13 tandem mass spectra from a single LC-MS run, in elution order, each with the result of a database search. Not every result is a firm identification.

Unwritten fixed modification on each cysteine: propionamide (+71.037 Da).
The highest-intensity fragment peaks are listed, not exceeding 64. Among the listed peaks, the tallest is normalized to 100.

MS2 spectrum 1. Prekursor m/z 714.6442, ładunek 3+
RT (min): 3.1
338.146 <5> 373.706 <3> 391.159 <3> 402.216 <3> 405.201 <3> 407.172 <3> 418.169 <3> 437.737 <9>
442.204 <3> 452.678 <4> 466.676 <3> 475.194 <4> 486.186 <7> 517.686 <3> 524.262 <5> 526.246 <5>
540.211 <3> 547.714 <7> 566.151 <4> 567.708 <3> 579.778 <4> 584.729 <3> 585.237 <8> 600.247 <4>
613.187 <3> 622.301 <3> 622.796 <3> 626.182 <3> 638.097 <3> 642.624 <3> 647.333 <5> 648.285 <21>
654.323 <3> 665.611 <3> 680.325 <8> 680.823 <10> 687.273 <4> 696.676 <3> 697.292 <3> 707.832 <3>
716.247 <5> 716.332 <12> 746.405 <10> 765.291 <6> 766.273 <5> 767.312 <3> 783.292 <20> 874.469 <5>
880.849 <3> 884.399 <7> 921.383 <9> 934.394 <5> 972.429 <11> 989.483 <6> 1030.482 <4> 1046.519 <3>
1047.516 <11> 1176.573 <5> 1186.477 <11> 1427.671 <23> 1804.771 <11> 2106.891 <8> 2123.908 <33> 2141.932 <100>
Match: EAHSDENPSEGDGAVNKEEK
Confidence: 90%
Could also be: -
Mass error: -1.7 ppm | Cleavages seen: 9 of 19 | Taxon: Homo sapiens | Measured neutral mass: 2140.911 Da
Marked peaks:
338.146  b3
373.706  y6++
405.201  y3
407.172  b4-H2O
437.737  y8++
475.194  b9-H2O++
486.186  internal-PSEGD
540.211  b5
579.778  y11-NH3++
622.796  y12-H2O++
647.333  y5
680.325  y13++
680.823  y13++ 13C
746.405  y6
765.291  b7-H2O
766.273  b7-NH3
783.292  b7
874.469  y8
989.483  y9
1046.519  y10
1804.771  y17
2141.932  p

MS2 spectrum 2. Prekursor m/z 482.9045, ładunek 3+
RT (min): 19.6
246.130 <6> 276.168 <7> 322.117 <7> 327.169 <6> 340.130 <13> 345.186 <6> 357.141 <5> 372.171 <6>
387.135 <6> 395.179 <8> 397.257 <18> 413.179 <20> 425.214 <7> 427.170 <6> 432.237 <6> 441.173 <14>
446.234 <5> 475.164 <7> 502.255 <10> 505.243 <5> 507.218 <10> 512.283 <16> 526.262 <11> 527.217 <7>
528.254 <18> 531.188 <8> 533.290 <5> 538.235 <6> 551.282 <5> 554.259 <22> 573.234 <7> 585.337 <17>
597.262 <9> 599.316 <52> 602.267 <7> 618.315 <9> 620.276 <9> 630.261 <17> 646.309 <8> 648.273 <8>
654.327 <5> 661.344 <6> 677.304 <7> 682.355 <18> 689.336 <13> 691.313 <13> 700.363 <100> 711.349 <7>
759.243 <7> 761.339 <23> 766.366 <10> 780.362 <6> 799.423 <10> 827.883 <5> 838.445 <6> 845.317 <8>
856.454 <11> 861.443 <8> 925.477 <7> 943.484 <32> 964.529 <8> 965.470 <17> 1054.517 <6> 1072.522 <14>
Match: VCTESGVTSDHLK
Confidence: 99%
Could also be: -
Mass error: +6.6 ppm | Cleavages seen: 7 of 12 | Taxon: Homo sapiens | Measured neutral mass: 1445.692 Da
Marked peaks:
246.130  a2
397.257  y3
441.173  internal-TSDH
512.283  y4
528.254  y10-NH3++
573.234  b5-H2O
599.316  y5
630.261  b6-H2O
682.355  y6-H2O
700.363  y6
838.445  y8-H2O
856.454  y8
925.477  y9-H2O
943.484  y9
1054.517  y10-H2O
1072.522  y10

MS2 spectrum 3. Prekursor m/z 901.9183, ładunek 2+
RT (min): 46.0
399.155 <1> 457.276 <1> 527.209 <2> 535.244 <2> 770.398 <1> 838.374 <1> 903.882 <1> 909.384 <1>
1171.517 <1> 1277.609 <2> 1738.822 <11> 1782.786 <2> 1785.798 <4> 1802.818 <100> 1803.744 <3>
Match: KGADIM(ox)YTGTVDCWR
Confidence: 60%
Could also be: -
Measured neutral mass: 1801.822 Da
Marked peaks:
535.244  y3
1171.517  y9
1802.818  p

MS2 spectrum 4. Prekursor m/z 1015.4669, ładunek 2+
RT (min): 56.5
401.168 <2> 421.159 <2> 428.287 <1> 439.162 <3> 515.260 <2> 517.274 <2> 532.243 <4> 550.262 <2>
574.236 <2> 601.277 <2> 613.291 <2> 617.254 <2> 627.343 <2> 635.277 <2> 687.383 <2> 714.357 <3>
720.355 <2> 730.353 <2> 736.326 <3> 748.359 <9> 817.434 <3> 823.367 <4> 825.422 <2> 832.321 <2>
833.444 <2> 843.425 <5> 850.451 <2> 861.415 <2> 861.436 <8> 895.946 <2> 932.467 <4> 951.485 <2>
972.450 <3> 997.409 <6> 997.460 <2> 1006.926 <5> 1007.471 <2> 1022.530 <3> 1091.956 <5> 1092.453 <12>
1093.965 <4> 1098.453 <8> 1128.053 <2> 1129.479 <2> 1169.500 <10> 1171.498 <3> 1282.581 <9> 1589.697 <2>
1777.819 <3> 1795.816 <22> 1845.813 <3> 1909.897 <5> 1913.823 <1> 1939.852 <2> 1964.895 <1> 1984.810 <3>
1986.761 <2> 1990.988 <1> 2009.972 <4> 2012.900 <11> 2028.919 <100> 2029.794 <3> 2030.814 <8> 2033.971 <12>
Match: FSPDSTLLATCSADQTCK
Confidence: 99%
Could also be: -
Mass error: +3.0 ppm | Cleavages seen: 9 of 17 | Taxon: Homo sapiens | Measured neutral mass: 2028.919 Da
Marked peaks:
401.168  internal-PDST
550.262  y4
617.254  b6-H2O
635.277  b6
720.355  a7
730.353  b7-H2O
736.326  y6
748.359  b7
823.367  y7
833.444  a8
843.425  b8-H2O
861.436  b8
932.467  b9
997.409  y8
1098.453  y9
1169.500  y10
1282.581  y11
1777.819  y16-H2O
1795.816  y16

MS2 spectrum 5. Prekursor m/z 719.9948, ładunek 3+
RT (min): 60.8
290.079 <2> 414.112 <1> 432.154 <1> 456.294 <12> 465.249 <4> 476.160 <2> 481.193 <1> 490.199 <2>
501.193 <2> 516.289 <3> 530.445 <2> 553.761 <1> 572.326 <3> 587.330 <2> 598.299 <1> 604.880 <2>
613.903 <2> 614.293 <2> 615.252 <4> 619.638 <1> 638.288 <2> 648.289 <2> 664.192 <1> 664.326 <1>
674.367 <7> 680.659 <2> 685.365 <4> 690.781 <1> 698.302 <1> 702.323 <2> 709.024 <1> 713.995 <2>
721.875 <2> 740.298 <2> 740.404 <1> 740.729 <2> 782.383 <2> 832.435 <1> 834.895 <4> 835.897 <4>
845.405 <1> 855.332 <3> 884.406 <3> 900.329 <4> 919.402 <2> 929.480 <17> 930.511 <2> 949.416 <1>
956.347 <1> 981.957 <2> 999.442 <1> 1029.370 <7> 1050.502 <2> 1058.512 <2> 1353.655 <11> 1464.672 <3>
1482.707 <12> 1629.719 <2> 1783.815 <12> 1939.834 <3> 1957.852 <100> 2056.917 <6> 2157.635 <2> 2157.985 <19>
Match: TVCDWETGHEPFNDPALR
Confidence: 99%
Could also be: -
Mass error: +1.9 ppm | Cleavages seen: 11 of 17 | Taxon: Homo sapiens | Measured neutral mass: 2156.963 Da
Marked peaks:
290.079  internal-CD
456.294  y4
465.249  y8++
476.160  internal-CDW
490.199  b4
598.299  y10++
615.252  b10++
685.365  y6
713.995  p-H2O+++
832.435  y7
834.895  y14++
929.480  y8
1353.655  y12
1464.672  y13-H2O
1482.707  y13
1783.815  y15
1939.834  y16-H2O
1957.852  y16
2056.917  y17
2157.985  p

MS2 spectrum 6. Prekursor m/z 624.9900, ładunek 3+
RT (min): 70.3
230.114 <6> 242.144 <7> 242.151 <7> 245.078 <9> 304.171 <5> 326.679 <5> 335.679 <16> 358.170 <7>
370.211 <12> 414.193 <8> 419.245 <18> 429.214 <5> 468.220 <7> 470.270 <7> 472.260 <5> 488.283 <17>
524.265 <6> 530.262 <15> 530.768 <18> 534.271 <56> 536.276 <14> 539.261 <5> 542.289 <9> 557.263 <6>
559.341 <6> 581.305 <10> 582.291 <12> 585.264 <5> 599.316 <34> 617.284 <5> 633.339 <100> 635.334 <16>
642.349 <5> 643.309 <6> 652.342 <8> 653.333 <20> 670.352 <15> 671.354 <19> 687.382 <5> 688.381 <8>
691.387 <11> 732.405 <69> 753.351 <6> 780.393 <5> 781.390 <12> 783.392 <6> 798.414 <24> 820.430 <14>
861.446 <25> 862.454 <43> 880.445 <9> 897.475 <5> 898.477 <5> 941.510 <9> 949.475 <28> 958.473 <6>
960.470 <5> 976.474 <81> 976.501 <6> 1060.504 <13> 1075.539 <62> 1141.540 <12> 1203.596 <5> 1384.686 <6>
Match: LQQTQAQVDEVVDIMR
Confidence: 99%
Could also be: -
Mass error: +3.8 ppm | Cleavages seen: 12 of 15 | Taxon: Homo sapiens | Measured neutral mass: 1871.948 Da
Marked peaks:
230.114  internal-QT
242.151  b2
245.078  internal-DE
358.170  internal-QQT
370.211  b3
419.245  y3
534.271  y4
581.305  b5-H2O
582.291  b5-NH3
599.316  b5
633.339  y5
652.342  b6-H2O
653.333  b6-NH3
670.352  b6
732.405  y6
780.393  b7-H2O
781.390  b7-NH3
798.414  b7
861.446  y7
880.445  y15++
897.475  b8
898.477  b8 13C
958.473  y8-H2O
976.474  y8
1075.539  y9
1141.540  b10
1203.596  y10
1384.686  y12-H2O

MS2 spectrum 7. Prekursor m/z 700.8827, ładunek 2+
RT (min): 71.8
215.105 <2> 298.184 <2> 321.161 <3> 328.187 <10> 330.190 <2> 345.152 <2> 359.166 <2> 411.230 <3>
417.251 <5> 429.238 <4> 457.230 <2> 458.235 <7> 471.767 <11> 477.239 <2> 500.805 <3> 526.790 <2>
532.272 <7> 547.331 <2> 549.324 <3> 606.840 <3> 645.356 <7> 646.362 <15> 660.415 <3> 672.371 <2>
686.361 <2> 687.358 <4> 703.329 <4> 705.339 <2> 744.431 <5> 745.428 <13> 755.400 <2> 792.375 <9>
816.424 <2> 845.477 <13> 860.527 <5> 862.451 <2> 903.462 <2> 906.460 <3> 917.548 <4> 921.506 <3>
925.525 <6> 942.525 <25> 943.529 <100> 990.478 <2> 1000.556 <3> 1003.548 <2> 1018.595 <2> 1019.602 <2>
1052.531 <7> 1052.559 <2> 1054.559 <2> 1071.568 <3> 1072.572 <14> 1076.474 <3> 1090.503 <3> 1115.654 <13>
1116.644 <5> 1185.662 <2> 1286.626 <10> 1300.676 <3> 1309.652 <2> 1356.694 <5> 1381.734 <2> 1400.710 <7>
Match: GLDPTGTVILLCK
Confidence: 90%
Could also be: -
Mass error: -16.9 ppm | Cleavages seen: 7 of 12 | Taxon: Homo sapiens | Measured neutral mass: 1399.751 Da
Marked peaks:
321.161  y2
500.805  y9-H2O++
547.331  y4
549.324  y10-H2O++
606.840  y11-H2O++
660.415  y5
860.527  y7
917.548  y8
1018.595  y9
1019.602  y9 13C
1115.654  y10

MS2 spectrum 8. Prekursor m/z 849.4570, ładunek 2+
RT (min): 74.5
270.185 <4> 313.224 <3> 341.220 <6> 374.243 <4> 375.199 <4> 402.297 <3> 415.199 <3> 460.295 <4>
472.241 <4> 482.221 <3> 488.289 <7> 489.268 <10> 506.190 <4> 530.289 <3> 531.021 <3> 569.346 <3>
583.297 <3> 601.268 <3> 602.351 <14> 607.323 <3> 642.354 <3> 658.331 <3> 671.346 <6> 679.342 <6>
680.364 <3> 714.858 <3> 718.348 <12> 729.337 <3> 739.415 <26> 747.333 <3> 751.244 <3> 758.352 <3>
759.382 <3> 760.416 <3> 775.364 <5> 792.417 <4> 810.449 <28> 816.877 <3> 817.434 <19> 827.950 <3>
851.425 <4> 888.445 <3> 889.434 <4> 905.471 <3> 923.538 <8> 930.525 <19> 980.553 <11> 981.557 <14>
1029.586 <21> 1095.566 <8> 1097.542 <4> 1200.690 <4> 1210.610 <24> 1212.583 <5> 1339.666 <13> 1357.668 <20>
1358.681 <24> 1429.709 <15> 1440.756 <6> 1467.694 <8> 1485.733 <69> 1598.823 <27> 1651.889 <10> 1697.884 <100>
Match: VIGAGEFGEVYKGMLK
Confidence: 90%
Could also be: -
Mass error: +8.0 ppm | Cleavages seen: 5 of 15 | Taxon: Homo sapiens | Measured neutral mass: 1696.899 Da
Marked peaks:
270.185  b3
313.224  a4
341.220  b4
679.342  y12++
714.858  y13++
739.415  y6
1339.666  y12-H2O
1357.668  y12
1358.681  y12 13C
1485.733  y14
1598.823  y15
1697.884  p

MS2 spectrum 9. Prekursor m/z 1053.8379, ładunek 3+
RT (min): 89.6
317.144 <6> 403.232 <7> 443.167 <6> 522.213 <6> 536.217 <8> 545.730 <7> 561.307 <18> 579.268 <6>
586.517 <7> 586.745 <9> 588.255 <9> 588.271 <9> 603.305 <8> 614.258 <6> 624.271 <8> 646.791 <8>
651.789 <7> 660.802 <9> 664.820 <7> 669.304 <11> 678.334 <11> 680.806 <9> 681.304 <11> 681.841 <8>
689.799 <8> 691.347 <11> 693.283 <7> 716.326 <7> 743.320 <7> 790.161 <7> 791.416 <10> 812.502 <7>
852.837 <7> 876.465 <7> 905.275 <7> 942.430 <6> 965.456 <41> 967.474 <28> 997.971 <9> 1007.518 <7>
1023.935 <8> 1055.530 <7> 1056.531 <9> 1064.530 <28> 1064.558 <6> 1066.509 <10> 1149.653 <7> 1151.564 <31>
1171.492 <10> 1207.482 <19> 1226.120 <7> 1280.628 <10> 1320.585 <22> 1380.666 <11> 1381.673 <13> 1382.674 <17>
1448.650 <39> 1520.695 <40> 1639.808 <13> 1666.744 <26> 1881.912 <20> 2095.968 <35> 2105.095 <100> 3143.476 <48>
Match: GQFHEYQESTIGAAFLTQSVCLDDTTVK
Confidence: 90%
Could also be: -
Mass error: +1.7 ppm | Cleavages seen: 10 of 27 | Taxon: Homo sapiens | Measured neutral mass: 3158.492 Da
Marked peaks:
317.144  internal-TQS
403.232  internal-AAFL
651.789  b11-H2O++
660.802  b11++
678.334  y6
680.806  b12-NH3++
681.304  b12-NH3++ 13C
681.841  y12-H2O++
716.326  b13-NH3++
791.416  y7
965.456  y8
1064.530  y9
1151.564  y10
1207.482  b10
1320.585  b11
1380.666  y12
1381.673  y12 13C
1382.674  y12 13C2
1448.650  b13
1666.744  b15
2095.968  b19

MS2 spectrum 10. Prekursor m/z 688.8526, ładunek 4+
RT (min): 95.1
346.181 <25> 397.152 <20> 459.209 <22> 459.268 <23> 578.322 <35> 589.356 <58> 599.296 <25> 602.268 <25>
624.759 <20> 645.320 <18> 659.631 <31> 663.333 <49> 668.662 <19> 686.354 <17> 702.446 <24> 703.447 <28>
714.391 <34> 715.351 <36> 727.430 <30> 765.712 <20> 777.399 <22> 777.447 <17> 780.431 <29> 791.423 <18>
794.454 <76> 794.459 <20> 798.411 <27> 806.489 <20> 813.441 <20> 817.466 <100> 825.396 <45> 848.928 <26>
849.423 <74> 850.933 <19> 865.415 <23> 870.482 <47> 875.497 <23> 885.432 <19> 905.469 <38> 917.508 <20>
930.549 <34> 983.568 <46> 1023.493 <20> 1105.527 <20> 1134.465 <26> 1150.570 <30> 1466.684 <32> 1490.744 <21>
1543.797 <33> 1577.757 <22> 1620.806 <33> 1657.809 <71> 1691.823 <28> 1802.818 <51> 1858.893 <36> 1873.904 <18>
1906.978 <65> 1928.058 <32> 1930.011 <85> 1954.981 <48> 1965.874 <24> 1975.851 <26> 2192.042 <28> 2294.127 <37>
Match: VVM(ox)ITGDNPLTACHVAQELHFIEK
Confidence: 90%
Could also be: -
Mass error: +3.2 ppm | Cleavages seen: 6 of 23 | Taxon: Homo sapiens | Measured neutral mass: 2751.381 Da
Marked peaks:
346.181  b3
459.268  b4
798.411  y13++
848.928  y14++
905.469  y15++
1620.806  b15-H2O
1691.823  b16-H2O
1906.978  y16
2294.127  y20

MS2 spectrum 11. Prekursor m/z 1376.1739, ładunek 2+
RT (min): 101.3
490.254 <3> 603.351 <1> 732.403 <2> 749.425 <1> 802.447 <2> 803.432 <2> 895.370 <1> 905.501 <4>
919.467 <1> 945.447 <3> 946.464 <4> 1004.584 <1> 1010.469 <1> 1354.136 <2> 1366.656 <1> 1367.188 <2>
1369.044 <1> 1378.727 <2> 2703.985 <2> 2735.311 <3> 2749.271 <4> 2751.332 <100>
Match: YCGQLQMIQEQISNLEAQITDVR
Confidence: 60%
Could also be: -
Measured neutral mass: 2750.333 Da
Marked peaks:
490.254  y4
603.351  y5
802.447  y7
895.370  b7
1367.188  p-H2O++
2751.332  p

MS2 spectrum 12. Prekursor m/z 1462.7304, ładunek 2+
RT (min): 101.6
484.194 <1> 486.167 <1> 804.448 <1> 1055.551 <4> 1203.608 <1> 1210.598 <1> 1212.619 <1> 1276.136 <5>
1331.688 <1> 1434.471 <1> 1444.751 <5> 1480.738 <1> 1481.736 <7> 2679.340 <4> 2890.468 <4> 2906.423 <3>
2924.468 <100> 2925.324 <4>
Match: VFQPSPLASQFELPGDFFNLTAEEIK
Confidence: 60%
Could also be: -
Measured neutral mass: 2923.446 Da
Marked peaks:
1055.551  b10
1331.688  b12
1444.751  b13
1480.738  y13
2924.468  p

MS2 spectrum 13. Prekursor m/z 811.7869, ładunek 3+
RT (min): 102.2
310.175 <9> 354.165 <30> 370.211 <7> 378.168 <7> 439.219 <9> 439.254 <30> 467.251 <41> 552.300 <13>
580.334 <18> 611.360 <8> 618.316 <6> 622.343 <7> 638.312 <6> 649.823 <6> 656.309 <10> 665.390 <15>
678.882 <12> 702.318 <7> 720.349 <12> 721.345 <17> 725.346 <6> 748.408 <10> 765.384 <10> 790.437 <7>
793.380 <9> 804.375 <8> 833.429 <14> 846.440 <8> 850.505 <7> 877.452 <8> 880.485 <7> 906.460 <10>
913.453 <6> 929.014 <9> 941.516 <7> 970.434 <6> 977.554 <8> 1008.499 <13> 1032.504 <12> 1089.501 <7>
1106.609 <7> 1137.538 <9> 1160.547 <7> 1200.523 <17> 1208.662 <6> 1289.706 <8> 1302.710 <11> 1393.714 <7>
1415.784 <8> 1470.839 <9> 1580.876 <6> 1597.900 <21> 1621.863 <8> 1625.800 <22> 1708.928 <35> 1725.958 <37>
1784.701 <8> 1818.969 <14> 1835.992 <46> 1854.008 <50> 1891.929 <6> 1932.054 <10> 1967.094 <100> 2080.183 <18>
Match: (pyro)-QLEILQQQLLHEQALLLEYK
Confidence: 99%
Could also be: -
Mass error: +3.0 ppm | Cleavages seen: 13 of 19 | Taxon: Homo sapiens | Measured neutral mass: 2432.339 Da
Marked peaks:
310.175  y2
354.165  b3
370.211  internal-LQQ
439.219  y3
439.254  a4
467.251  b4
552.300  y4
580.334  b5
622.343  y10++
665.390  y5
678.882  y11++
790.437  y13-H2O++
941.516  b16++
977.554  y8
1106.609  y9
1580.876  y13-NH3
1597.900  y13
1708.928  y14-NH3
1725.958  y14
1835.992  y15-H2O
1854.008  y15
1967.094  y16
2080.183  y17

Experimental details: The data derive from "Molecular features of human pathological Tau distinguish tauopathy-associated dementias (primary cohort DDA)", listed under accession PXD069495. The specimen is from Homo sapiens. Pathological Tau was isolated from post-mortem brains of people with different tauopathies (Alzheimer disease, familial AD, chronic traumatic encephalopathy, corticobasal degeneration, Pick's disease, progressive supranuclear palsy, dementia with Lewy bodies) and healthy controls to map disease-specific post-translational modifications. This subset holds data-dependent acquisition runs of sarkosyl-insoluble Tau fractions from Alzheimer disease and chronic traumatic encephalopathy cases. Recorded for this sample: material: cerebral cortex; clinical group: chronic traumatic encephalopathy; extract: sarkosyl-insoluble fraction. The protease here was trypsin. Which instrument? timsTOF Pro.